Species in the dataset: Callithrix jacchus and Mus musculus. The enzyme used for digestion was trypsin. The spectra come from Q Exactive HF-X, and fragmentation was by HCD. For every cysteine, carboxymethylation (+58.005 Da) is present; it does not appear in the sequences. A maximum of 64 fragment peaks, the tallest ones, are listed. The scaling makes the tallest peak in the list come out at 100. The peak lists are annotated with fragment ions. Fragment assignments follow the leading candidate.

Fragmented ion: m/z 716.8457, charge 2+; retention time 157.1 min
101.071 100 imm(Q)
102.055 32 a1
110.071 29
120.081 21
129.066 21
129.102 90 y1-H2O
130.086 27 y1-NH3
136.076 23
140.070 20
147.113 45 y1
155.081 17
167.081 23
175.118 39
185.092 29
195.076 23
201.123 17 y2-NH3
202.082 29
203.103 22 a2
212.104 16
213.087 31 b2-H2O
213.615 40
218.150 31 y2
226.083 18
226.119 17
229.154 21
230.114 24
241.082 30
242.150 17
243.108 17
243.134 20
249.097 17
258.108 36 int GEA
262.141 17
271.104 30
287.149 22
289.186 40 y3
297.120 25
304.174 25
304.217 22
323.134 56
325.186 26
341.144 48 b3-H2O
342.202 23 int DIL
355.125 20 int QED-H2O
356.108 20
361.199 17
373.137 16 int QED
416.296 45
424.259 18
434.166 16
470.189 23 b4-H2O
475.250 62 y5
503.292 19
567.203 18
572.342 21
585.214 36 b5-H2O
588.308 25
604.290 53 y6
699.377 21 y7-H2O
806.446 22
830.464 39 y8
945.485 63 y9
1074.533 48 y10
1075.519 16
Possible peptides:
- ETQEDILEGEAAK, probability 99%
Modified residues: none; Chemical formula: C59H97N15O26; Calculated monoisotopic mass: 1431.6729 Da; Precursor mass error: +2.7 ppm; Matched intensity: 49%; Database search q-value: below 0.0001; Protein match: Erythrocyte membrane protein band 4.1 like 2 (EPB41L2, A0A2R8MX26); Residues: 172-184; Taxon: Callithrix jacchus; Observed mass: 1431.677 Da